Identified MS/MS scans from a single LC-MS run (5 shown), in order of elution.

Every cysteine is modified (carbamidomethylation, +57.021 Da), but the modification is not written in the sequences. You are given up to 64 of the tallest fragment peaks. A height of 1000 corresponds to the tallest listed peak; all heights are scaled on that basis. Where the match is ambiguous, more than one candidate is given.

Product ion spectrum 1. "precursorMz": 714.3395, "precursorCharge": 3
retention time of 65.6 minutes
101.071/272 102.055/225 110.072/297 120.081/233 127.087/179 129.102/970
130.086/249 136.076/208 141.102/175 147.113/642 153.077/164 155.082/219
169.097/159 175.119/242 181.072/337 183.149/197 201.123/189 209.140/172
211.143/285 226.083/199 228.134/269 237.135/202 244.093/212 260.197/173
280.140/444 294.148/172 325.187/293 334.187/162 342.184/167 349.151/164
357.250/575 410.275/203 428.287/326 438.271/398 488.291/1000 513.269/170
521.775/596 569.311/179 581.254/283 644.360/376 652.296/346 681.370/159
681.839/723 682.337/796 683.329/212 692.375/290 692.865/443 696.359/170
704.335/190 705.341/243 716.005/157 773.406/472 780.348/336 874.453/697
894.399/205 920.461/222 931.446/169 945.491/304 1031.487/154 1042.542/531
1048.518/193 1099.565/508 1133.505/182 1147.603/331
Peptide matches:
1) EPKDEAQNEGPATESEAPLK selected as M+1 - 90%
Mods: none
Cleavages seen: 10 of 19
Source protein: Cell cycle and apoptosis regulator protein 2 (CCAR2, Q8N163)
Taxon: Homo sapiens
Measured neutral mass: 2139.997 Da (M+1 peak)
Assigned peaks:
101.071/272 [imm Q] 102.055/225 [a1] 110.072/297 [?] 120.081/233 [?] 127.087/179 [?] 129.102/970 [y1-H2O]
130.086/249 [y1-NH3] 136.076/208 [?] 141.102/175 [?] 147.113/642 [y1] 153.077/164 [?] 155.082/219 [?]
169.097/159 [b3-H2O²⁺] 175.119/242 [?] 181.072/337 [?] 183.149/197 [?] 201.123/189 [?] 209.140/172 [?]
211.143/285 [?] 226.083/199 [?] 228.134/269 [?] 237.135/202 [?] 244.093/212 [?] 260.197/173 [y2]
280.140/444 [?] 294.148/172 [?] 325.187/293 [?] 334.187/162 [?] 342.184/167 [?] 349.151/164 [?]
357.250/575 [y3] 410.275/203 [y4-H2O] 428.287/326 [y4] 438.271/398 [?] 488.291/1000 [?] 513.269/170 [?]
521.775/596 [y10²⁺] 569.311/179 [?] 581.254/283 [b5-H2O] 644.360/376 [y6] 652.296/346 [b6-H2O] 681.370/159 [?]
681.839/723 [?] 682.337/796 [?] 683.329/212 [?] 692.375/290 [?] 692.865/443 [?] 696.359/170 [?]
704.335/190 [?] 705.341/243 [?] 716.005/157 [?] 773.406/472 [y7] 780.348/336 [b7-H2O] 874.453/697 [y8]
894.399/205 [b8-H2O] 920.461/222 [?] 931.446/169 [?] 945.491/304 [y9] 1031.487/154 [?] 1042.542/531 [y10]
1048.518/193 [?] 1099.565/508 [y11] 1133.505/182 [?] 1147.603/331 [?]

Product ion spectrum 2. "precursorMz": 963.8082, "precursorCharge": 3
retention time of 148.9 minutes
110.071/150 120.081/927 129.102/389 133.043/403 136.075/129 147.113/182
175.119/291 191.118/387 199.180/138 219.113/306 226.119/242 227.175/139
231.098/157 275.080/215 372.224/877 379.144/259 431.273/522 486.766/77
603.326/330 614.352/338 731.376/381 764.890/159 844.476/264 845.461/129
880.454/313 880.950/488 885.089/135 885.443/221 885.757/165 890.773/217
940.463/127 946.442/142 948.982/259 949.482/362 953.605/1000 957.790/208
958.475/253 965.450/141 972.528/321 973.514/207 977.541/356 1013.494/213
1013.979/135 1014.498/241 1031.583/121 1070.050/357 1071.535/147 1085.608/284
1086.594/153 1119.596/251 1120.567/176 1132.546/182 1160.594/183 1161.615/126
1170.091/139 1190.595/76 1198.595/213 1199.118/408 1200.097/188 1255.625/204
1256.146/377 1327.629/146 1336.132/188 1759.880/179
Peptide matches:
1) FACNGTVIEHPEYGEVIQLQGDQRK selected as M+1 - 90%
Mods: only the fixed ones
Cleavages seen: 16 of 24
Measured neutral mass: 2888.403 Da (M+1 peak)
Assigned peaks:
110.071/150 [imm H] 120.081/927 [imm F] 129.102/389 [y1-H2O] 133.043/403 [imm C(cam)] 136.075/129 [imm Y] 147.113/182 [y1]
175.119/291 [?] 191.118/387 [a2] 199.180/138 [?] 219.113/306 [b2] 226.119/242 [?] 227.175/139 [?]
231.098/157 [?] 275.080/215 [CN internal] 372.224/877 [?] 379.144/259 [b3] 431.273/522 [y3] 486.766/77 [y8²⁺]
603.326/330 [y5] 614.352/338 [?] 731.376/381 [y6] 764.890/159 [?] 844.476/264 [y7] 845.461/129 [?]
880.454/313 [y15²⁺] 880.950/488 [y15²⁺ 13C] 885.089/135 [?] 885.443/221 [?] 885.757/165 [?] 890.773/217 [y23³⁺]
940.463/127 [y16-NH3²⁺] 946.442/142 [?] 948.982/259 [y16²⁺] 949.482/362 [y16²⁺ 13C] 953.605/1000 [?] 957.790/208 [parent-NH3³⁺]
958.475/253 [?] 965.450/141 [?] 972.528/321 [y8] 973.514/207 [?] 977.541/356 [?] 1013.494/213 [y17²⁺]
1013.979/135 [b18-H2O²⁺] 1014.498/241 [?] 1031.583/121 [?] 1070.050/357 [y18²⁺] 1071.535/147 [?] 1085.608/284 [y9]
1086.594/153 [?] 1119.596/251 [y19²⁺] 1120.567/176 [?] 1132.546/182 [?] 1160.594/183 [?] 1161.615/126 [?]
1170.091/139 [y20²⁺] 1190.595/76 [?] 1198.595/213 [y21²⁺] 1199.118/408 [?] 1200.097/188 [?] 1255.625/204 [y22²⁺]
1256.146/377 [?] 1327.629/146 [?] 1336.132/188 [?] 1759.880/179 [y15]

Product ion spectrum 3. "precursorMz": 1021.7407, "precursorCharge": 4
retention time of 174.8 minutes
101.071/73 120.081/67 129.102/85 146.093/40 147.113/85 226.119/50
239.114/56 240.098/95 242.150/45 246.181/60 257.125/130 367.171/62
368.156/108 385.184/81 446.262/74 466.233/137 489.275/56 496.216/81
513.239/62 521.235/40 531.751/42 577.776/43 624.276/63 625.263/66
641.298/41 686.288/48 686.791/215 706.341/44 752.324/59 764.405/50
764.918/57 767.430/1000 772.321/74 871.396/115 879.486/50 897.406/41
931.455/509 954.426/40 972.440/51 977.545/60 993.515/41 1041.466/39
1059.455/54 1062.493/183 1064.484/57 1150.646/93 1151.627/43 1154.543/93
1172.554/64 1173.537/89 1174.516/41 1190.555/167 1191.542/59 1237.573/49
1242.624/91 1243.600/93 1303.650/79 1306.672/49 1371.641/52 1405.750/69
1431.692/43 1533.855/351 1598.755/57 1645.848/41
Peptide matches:
1) TQHEEFVTSLAQQQQQQQQQQQQLQMPQMEAEVK selected as M+1 - 85%
Mods: none
Cleavages seen: 18 of 33
Source protein: Calcium homeostasis endoplasmic reticulum protein (CHERP, Q8IWX8)
Taxon: Homo sapiens
Measured neutral mass: 4082.934 Da (M+1 peak)
Assigned peaks:
101.071/73 [imm Q] 120.081/67 [imm F] 129.102/85 [y1-H2O] 146.093/40 [?] 147.113/85 [y1] 226.119/50 [PQ internal]
239.114/56 [?] 240.098/95 [b4-NH3²⁺] 242.150/45 [QL internal] 246.181/60 [y2] 257.125/130 [QQ internal] 367.171/62 [b3]
368.156/108 [?] 385.184/81 [QQQ internal] 446.262/74 [y4] 466.233/137 [y8²⁺] 489.275/56 [?] 496.216/81 [b4]
513.239/62 [QQQQ internal] 521.235/40 [b9-H2O²⁺] 531.751/42 [y9²⁺] 577.776/43 [b10-H2O²⁺] 624.276/63 [?] 625.263/66 [b5]
641.298/41 [?] 686.288/48 [?] 686.791/215 [?] 706.341/44 [y6] 752.324/59 [?] 764.405/50 [?]
764.918/57 [?] 767.430/1000 [?] 772.321/74 [b6] 871.396/115 [b7] 879.486/50 [?] 897.406/41 [?]
931.455/509 [y8] 954.426/40 [b8-H2O] 972.440/51 [b8] 977.545/60 [?] 993.515/41 [?] 1041.466/39 [b9-H2O]
1059.455/54 [?] 1062.493/183 [y9] 1064.484/57 [?] 1150.646/93 [?] 1151.627/43 [?] 1154.543/93 [b10-H2O]
1172.554/64 [b10] 1173.537/89 [y10-NH3] 1174.516/41 [?] 1190.555/167 [y10] 1191.542/59 [?] 1237.573/49 [?]
1242.624/91 [?] 1243.600/93 [b11] 1303.650/79 [y11] 1306.672/49 [?] 1371.641/52 [b12] 1405.750/69 [?]
1431.692/43 [y12] 1533.855/351 [?] 1598.755/57 [?] 1645.848/41 [?]

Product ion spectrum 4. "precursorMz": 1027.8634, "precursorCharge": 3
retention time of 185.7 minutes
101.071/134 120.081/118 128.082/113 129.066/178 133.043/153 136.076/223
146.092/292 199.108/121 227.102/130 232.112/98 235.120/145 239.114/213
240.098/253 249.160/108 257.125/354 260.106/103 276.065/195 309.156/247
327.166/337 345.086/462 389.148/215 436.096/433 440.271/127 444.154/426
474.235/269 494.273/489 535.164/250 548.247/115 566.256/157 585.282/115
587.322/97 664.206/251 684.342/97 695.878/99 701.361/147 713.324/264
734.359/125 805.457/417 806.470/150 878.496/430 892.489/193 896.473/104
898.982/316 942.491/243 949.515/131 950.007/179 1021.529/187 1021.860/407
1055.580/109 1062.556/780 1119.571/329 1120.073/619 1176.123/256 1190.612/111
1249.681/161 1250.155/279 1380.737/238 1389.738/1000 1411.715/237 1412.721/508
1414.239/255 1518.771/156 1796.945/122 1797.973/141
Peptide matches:
1) QQPTQFINPETPGYVGFANLPNQVHRK selected as M+1 - 90%
Mods: none
Cleavages seen: 9 of 26
Source protein: Septin-2 (SEPTIN2, Q15019)
Taxon: Homo sapiens
Measured neutral mass: 3080.568 Da (M+1 peak)
Assigned peaks:
101.071/134 [a1] 120.081/118 [imm F] 128.082/113 [?] 129.066/178 [?] 133.043/153 [?] 136.076/223 [imm Y]
146.092/292 [?] 199.108/121 [?] 227.102/130 [?] 232.112/98 [?] 235.120/145 [?] 239.114/213 [b2-H2O]
240.098/253 [b2-NH3] 249.160/108 [?] 257.125/354 [b2] 260.106/103 [?] 276.065/195 [?] 309.156/247 [QPT-H2O internal]
327.166/337 [QPT internal] 345.086/462 [?] 389.148/215 [?] 436.096/433 [?] 440.271/127 [y3] 444.154/426 [?]
474.235/269 [PTQF internal] 494.273/489 [?] 535.164/250 [?] 548.247/115 [?] 566.256/157 [b5-NH3] 585.282/115 [?]
587.322/97 [PTQFI internal] 664.206/251 [?] 684.342/97 [?] 695.878/99 [?] 701.361/147 [PTQFIN internal] 713.324/264 [b6-NH3]
734.359/125 [?] 805.457/417 [?] 806.470/150 [?] 878.496/430 [y7] 892.489/193 [?] 896.473/104 [?]
898.982/316 [y16²⁺] 942.491/243 [?] 949.515/131 [y17²⁺] 950.007/179 [?] 1021.529/187 [parent-H2O³⁺] 1021.860/407 [parent-NH3³⁺]
1055.580/109 [?] 1062.556/780 [y19²⁺] 1119.571/329 [y20²⁺] 1120.073/619 [y20²⁺ 13C] 1176.123/256 [y21²⁺] 1190.612/111 [?]
1249.681/161 [?] 1250.155/279 [?] 1380.737/238 [y12] 1389.738/1000 [?] 1411.715/237 [?] 1412.721/508 [y25²⁺]
1414.239/255 [?] 1518.771/156 [?] 1796.945/122 [y16] 1797.973/141 [?]

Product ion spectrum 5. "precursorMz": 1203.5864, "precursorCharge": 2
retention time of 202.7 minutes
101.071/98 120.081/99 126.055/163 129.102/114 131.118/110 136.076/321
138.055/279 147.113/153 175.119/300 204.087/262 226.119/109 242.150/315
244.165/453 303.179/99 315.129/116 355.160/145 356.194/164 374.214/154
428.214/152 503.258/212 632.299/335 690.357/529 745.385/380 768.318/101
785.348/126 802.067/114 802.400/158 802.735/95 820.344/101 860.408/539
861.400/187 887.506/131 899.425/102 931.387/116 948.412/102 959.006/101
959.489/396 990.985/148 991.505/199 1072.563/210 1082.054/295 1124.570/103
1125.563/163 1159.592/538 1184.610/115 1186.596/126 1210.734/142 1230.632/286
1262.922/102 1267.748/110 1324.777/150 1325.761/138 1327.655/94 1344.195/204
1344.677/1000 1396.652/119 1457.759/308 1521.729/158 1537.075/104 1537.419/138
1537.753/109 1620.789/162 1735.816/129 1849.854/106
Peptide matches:
1) LQNAENDYINASLVDIEEAQR selected as M+1 - 90%
Mods: none
Cleavages seen: 16 of 20
Source protein: Tyrosine-protein phosphatase non-receptor type 2 (PTPN2, P17706)
Taxon: Homo sapiens
Measured neutral mass: 2405.158 Da (M+1 peak)
Assigned peaks:
101.071/98 [imm Q] 120.081/99 [?] 126.055/163 [?] 129.102/114 [?] 131.118/110 [?] 136.076/321 [imm Y]
138.055/279 [?] 147.113/153 [?] 175.119/300 [y1] 204.087/262 [?] 226.119/109 [?] 242.150/315 [b2]
244.165/453 [?] 303.179/99 [y2] 315.129/116 [NAE internal] 355.160/145 [?] 356.194/164 [b3] 374.214/154 [y3]
428.214/152 [?] 503.258/212 [y4] 632.299/335 [y5] 690.357/529 [?] 745.385/380 [y6] 768.318/101 [b7-NH3]
785.348/126 [b7] 802.067/114 [?] 802.400/158 [y14-NH3²⁺] 802.735/95 [?] 820.344/101 [?] 860.408/539 [y7]
861.400/187 [?] 887.506/131 [?] 899.425/102 [?] 931.387/116 [b8-NH3] 948.412/102 [b8] 959.006/101 [?]
959.489/396 [y8] 990.985/148 [?] 991.505/199 [?] 1072.563/210 [y9] 1082.054/295 [?] 1124.570/103 [?]
1125.563/163 [?] 1159.592/538 [y10] 1184.610/115 [?] 1186.596/126 [?] 1210.734/142 [?] 1230.632/286 [y11]
1262.922/102 [?] 1267.748/110 [?] 1324.777/150 [?] 1325.761/138 [?] 1327.655/94 [y12-NH3] 1344.195/204 [?]
1344.677/1000 [y12] 1396.652/119 [?] 1457.759/308 [y13] 1521.729/158 [?] 1537.075/104 [?] 1537.419/138 [?]
1537.753/109 [?] 1620.789/162 [?] 1735.816/129 [?] 1849.854/106 [?]

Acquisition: Origin (species): Homo sapiens. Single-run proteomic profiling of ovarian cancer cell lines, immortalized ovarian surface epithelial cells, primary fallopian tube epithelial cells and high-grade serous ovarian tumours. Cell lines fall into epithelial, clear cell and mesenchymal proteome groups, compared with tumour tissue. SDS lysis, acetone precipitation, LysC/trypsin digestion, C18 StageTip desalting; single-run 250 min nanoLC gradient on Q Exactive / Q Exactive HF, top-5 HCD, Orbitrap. The sample: material: cell line; strain: A2780. The digest was prepared with trypsin. Fragmentation: HCD.